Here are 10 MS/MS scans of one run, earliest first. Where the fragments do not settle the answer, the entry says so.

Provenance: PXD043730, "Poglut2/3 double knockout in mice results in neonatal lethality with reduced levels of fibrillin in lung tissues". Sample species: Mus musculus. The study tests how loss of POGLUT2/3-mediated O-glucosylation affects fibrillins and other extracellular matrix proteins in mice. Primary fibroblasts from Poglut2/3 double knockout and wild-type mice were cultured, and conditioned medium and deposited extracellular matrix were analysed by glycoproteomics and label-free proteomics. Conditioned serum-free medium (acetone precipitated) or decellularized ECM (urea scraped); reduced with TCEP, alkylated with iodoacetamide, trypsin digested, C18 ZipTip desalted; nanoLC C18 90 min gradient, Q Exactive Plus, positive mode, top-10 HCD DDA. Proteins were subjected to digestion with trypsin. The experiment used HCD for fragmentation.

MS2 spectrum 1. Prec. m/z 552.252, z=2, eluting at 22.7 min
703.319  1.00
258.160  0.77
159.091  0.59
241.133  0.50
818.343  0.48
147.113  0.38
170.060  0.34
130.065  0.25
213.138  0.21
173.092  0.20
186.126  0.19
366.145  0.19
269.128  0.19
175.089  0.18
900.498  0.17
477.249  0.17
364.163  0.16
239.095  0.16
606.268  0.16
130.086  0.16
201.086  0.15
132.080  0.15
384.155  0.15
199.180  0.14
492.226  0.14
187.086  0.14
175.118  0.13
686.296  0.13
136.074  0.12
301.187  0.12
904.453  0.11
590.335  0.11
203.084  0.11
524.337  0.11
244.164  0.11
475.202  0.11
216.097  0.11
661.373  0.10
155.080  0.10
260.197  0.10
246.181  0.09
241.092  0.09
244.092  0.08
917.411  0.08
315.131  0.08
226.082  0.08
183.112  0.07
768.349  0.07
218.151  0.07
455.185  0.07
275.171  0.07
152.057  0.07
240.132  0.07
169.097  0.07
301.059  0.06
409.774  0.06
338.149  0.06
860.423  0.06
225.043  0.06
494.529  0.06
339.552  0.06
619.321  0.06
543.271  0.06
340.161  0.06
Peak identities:
y1-NH3: 130.09
y1: 147.11
W immonium: 159.09
a2: 258.16
int(PNQ): 340.16
y3: 364.16
int(DPNQ): 455.19
y4-NH3: 475.20
y4: 492.23
y5: 606.27
y6-NH3: 686.30
y6: 703.32
y7: 818.34
y8: 917.41
Peptide: WVDPNQGC[Carbamidomethyl]K, almost certain
Bond coverage: 7 of 8; Species: Mus musculus

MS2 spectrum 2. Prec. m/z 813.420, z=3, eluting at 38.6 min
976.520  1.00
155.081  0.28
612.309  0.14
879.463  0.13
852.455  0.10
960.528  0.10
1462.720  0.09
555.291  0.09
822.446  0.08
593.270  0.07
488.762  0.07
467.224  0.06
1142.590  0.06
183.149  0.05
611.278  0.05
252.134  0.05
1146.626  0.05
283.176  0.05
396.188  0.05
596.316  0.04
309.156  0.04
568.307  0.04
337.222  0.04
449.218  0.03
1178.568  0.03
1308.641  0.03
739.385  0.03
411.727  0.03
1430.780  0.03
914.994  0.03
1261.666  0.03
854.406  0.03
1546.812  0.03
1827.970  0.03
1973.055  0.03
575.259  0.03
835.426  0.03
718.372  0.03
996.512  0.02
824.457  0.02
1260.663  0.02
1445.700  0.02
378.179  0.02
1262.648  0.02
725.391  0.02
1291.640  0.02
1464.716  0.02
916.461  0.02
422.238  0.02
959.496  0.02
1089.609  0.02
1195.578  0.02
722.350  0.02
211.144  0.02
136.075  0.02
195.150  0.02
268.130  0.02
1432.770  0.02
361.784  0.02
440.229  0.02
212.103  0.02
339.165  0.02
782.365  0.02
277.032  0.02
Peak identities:
y2-NH3(2+): 136.08
b2: 155.08
int(LP-CO): 183.15
int(LP): 211.14
b3: 252.13
int(GPP[Oxidation]): 268.13
int(PGK): 283.18
b4: 309.16
int(PPGS): 339.17
b5-H2O: 378.18
b5: 396.19
y8(2+): 411.73
int(PGPIG): 422.24
b6-H2O: 449.22
b6: 467.22
y10(2+): 488.76
y5: 555.29
int(PGKDGL): 568.31
b8-H2O: 593.27
b8: 611.28
y6: 612.31
y7: 725.39
y8: 822.45
y9: 879.46
y10-NH3: 959.50
y10: 976.52
y11: 1089.61
y25(2+): 1142.59
y12: 1146.63
b14: 1178.57
y13: 1260.66
y13 M+1: 1261.67
y15: 1430.78
b17-NH3: 1445.70
b17: 1462.72
y19: 1827.97
Peptide: GPPGSAGSPGKDGLNGLPGPIGPP[Oxidation]GP[Oxidation]R, less likely; else GPPGSAGSPGKDGLNGLPGPIGP[Oxidation]P[Oxidation]GPR, less likely

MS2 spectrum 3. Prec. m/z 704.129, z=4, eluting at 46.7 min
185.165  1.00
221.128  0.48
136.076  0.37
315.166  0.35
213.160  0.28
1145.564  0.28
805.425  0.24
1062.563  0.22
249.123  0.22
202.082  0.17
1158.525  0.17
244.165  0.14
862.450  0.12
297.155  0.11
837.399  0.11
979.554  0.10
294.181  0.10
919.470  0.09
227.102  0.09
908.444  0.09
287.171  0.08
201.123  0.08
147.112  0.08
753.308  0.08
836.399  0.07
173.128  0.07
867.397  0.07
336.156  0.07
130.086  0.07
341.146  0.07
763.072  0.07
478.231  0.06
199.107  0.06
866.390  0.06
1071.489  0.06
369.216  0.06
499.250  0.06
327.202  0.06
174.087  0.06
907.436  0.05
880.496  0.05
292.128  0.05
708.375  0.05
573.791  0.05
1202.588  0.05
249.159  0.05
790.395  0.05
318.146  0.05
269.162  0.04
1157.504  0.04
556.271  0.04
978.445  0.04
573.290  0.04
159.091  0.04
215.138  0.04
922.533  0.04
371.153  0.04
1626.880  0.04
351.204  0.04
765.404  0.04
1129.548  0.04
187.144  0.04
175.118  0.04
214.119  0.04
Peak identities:
y1-NH3: 130.09
Y immonium: 136.08
y1: 147.11
int(SL-CO): 173.13
int(NS-CO): 174.09
a2: 185.17
int(PE-CO): 199.11
int(SL): 201.12
int(NS): 202.08
b2: 213.16
int(VN): 214.12
int(PE): 227.10
y2: 294.18
y5-H2O(2+): 297.16
int(NSL): 315.17
int(SMV): 318.15
b3: 327.20
int(PEN): 341.15
int(PEGS): 371.15
int(NSLY): 478.23
int(PEGSK): 499.25
y10(2+): 573.29
y10(2+) M+1: 573.79
y6: 708.38
y20(3+): 763.07
y7: 805.43
y8: 919.47
y19(2+): 1062.56
y10: 1145.56
Peptide: LVNSLYPEGSKPVK[Carbamidomethyl]VPENPPSMVFK, less likely; else LVNSLYPEGSK[Carbamidomethyl]PVKVPENPPSMVFK, less likely

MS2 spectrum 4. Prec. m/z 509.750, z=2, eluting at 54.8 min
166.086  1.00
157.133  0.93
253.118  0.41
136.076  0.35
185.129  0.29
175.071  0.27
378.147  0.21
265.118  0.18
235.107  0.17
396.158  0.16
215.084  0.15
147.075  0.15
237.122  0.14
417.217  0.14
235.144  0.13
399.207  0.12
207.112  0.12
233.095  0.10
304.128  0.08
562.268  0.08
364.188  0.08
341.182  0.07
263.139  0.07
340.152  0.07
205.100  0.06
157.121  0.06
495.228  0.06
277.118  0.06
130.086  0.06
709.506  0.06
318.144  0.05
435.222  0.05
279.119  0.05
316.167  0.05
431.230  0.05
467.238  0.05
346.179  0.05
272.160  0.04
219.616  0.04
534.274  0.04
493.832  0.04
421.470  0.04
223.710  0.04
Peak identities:
Y immonium: 136.08
int(SS-CO): 147.08
a2: 157.13
y1: 166.09
int(SS): 175.07
b2: 185.13
int(MT-CO): 205.10
int(MT-H2O): 215.08
int(MT): 233.10
y2-H2O: 235.11
int(YV-CO): 235.14
int(TY-CO): 237.12
y2: 253.12
int(YV): 263.14
int(TY): 265.12
b3: 316.17
y3: 340.15
int(IMT): 346.18
int(TYV): 364.19
int(MTY-H2O): 378.15
int(MTY): 396.16
b4-H2O: 399.21
b4: 417.22
int(MTYV): 495.23
b5-H2O: 562.27
Peptide: AIMTYVSSF, almost certain
Bond coverage: 6 of 8

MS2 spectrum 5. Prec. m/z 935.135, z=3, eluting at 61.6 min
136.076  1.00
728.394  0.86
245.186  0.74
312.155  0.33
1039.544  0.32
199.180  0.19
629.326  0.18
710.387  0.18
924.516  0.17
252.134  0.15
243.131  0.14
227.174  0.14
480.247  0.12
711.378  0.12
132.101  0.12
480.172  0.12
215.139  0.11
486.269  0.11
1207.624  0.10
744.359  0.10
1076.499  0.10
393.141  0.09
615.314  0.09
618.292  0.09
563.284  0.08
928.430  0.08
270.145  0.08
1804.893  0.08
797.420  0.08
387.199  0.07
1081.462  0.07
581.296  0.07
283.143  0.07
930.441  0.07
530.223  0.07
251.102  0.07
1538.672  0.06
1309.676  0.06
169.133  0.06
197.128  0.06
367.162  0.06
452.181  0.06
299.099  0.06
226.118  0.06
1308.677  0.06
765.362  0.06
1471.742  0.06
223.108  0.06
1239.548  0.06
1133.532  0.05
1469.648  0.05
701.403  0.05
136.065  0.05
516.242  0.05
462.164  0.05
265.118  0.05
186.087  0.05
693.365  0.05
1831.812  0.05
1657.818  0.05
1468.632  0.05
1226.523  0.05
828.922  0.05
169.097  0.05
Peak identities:
y1: 132.10
Y immonium: 136.08
int(PA): 169.10
int(VP-CO): 169.13
int(GQ): 186.09
int(VP): 197.13
a2: 215.14
int(SY-CO): 223.11
y2-H2O: 227.17
b2: 243.13
y2: 245.19
int(SY): 251.10
int(PAT-H2O): 252.13
int(TY): 265.12
int(PAT): 270.15
int(PVD): 312.16
int(GSNK): 387.20
int(YGGD): 393.14
int(PVDPA): 480.25
int(PVDPAT): 581.30
int(PATYGQ): 618.29
b6: 629.33
b7-H2O: 710.39
b7: 728.39
b16(2+): 828.92
b9: 924.52
b10: 1039.54
b22-NH3(2+): 1133.53
b12: 1207.62
b13: 1308.68
b13 M+1: 1309.68
b14: 1471.74
Peptide: IEGSNKVPVDPATYGQFYGGDSYIIL, highly likely
Bond coverage: 11 of 25; Species: Mus musculus

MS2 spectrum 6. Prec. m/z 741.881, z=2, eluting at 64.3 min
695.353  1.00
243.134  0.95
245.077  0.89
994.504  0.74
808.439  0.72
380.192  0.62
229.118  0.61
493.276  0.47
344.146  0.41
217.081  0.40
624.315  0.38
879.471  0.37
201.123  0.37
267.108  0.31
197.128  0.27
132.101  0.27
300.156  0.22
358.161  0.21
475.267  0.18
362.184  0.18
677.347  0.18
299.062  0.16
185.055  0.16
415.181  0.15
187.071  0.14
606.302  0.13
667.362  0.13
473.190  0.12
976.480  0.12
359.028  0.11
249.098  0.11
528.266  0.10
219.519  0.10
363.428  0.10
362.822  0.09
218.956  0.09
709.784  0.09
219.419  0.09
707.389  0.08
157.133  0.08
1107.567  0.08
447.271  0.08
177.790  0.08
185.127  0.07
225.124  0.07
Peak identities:
y1: 132.10
int(AL-CO): 157.13
int(AL): 185.13
int(AD): 187.07
int(DL-CO): 201.12
int(DE-CO): 217.08
int(DL): 229.12
y2-H2O: 243.13
int(DE): 245.08
b2-H2O: 249.10
b2: 267.11
int(LAD): 300.16
int(DLD): 344.15
y3-H2O: 358.16
b3-H2O: 362.18
b3: 380.19
int(ADLD): 415.18
int(DLDE): 473.19
b4-H2O: 475.27
b4: 493.28
b5-H2O: 606.30
b5: 624.32
a6: 667.36
b6: 695.35
b7: 808.44
b8: 879.47
b9-H2O: 976.48
b9: 994.50
Peptide: EHLLMALADLDEL, almost certain
Bond coverage: 9 of 12; Species: Mus musculus

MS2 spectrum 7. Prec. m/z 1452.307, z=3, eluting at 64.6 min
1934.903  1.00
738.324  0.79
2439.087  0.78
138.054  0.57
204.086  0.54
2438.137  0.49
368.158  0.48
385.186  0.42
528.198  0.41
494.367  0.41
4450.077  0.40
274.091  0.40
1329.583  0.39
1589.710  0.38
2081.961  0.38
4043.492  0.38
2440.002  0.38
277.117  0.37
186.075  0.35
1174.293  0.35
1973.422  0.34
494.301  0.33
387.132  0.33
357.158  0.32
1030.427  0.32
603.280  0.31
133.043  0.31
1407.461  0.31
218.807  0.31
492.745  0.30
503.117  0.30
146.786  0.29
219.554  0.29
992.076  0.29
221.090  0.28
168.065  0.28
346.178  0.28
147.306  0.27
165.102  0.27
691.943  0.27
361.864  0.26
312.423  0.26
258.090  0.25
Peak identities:
C(cam) immonium: 133.04
b2: 221.09
int(PFT): 346.18
int(PC[Carbamidomethyl]V): 357.16
b3: 368.16
int(C[Carbamidomethyl]PE): 387.13
b4: 528.20
y7: 738.32
y9: 1030.43
y12: 1329.58
y14: 1589.71
y17: 1934.90
y18: 2081.96
y21: 2438.14
Peptide: YGFC[Carbamidomethyl]PETAMSTVGGNSEGAPC[Carbamidomethyl]VFPFTFLGNKYESC[Carbamidomethyl]TSAGR via the M+1 peak, highly likely
Bond coverage: 10 of 39; Species: Mus musculus

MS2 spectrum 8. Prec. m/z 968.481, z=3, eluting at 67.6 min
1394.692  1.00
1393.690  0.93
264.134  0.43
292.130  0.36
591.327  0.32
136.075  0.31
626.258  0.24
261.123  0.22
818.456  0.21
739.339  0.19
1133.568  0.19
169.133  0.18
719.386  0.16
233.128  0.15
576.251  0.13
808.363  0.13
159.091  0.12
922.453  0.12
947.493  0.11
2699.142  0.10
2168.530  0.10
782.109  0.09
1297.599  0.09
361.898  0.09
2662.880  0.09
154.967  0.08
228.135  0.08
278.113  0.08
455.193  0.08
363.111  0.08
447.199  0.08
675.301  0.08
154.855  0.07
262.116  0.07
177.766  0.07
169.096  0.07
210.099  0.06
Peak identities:
Y immonium: 136.08
W immonium: 159.09
int(PA): 169.10
int(VQ): 228.14
int(PY-CO): 233.13
int(PY): 261.12
int(FN): 262.12
a2: 264.13
int(YN): 278.11
b2: 292.13
b3: 455.19
y5: 591.33
b5: 626.26
y6: 719.39
b6: 739.34
b7-H2O: 808.36
y7: 818.46
y8: 947.49
y9: 1133.57
b11-NH3: 1297.60
y11: 1393.69
y11 M+1: 1394.69
Peptide: [Carbamidomethyl]-AYYNGISLFNNPVPYWEVQPATFR, about even

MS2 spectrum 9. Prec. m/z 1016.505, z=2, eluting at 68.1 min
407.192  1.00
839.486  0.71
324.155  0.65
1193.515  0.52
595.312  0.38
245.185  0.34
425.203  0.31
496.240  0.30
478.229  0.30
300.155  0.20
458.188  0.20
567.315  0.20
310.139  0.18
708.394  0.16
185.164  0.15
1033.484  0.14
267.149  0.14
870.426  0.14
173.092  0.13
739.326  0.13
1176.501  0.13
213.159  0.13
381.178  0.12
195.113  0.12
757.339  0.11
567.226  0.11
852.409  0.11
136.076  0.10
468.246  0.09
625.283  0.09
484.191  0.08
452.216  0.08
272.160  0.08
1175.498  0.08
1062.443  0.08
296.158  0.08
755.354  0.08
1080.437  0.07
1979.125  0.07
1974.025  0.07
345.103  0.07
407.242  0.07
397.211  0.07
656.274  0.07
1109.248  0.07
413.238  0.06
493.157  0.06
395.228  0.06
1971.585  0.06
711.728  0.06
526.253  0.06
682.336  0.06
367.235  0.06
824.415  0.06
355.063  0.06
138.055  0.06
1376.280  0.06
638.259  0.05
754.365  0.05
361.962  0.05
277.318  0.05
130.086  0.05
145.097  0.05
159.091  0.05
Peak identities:
Y immonium: 136.08
y2: 245.19
a3: 272.16
b3: 300.16
int(PPE): 324.16
int(NDD): 345.10
b4-H2O: 395.23
b4: 413.24
int(PPET): 425.20
int(LNDD): 458.19
int(PPETA): 496.24
int(PPETAV): 595.31
b6-NH3: 625.28
b7-H2O: 739.33
b7: 757.34
y8: 839.49
b8-H2O: 852.41
b8: 870.43
b9: 1033.48
b10-H2O: 1175.50
b10: 1193.52
Peptide: EGILNDDIYC[Carbamidomethyl]PPETAVLL, highly likely
Bond coverage: 7 of 17; Species: Mus musculus

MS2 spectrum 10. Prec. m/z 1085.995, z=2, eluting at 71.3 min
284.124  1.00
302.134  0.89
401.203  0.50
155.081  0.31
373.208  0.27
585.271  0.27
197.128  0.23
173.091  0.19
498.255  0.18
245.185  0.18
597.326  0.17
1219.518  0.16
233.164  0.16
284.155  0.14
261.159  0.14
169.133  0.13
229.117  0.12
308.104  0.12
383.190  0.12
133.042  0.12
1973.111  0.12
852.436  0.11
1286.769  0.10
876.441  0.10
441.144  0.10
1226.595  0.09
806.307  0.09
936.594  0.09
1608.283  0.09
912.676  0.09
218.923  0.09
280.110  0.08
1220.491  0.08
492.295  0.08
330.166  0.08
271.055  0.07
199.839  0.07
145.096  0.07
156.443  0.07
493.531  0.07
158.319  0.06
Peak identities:
C(cam) immonium: 133.04
a2: 145.10
b2-H2O: 155.08
int(VP-CO): 169.13
b2: 173.09
int(VP): 197.13
int(EV): 229.12
int(FI-CO): 233.16
y2: 245.19
int(FI): 261.16
int(C[Carbamidomethyl]F-CO): 280.11
b3-H2O: 284.12
b3: 302.13
int(C[Carbamidomethyl]F): 308.10
int(TEV): 330.17
a4: 373.21
b4-H2O: 383.19
b4: 401.20
b5: 498.26
b6: 597.33
Peptide: ATEVPVSWDSFNNGDC[Carbamidomethyl]FIL, highly likely
Bond coverage: 6 of 18; Species: Mus musculus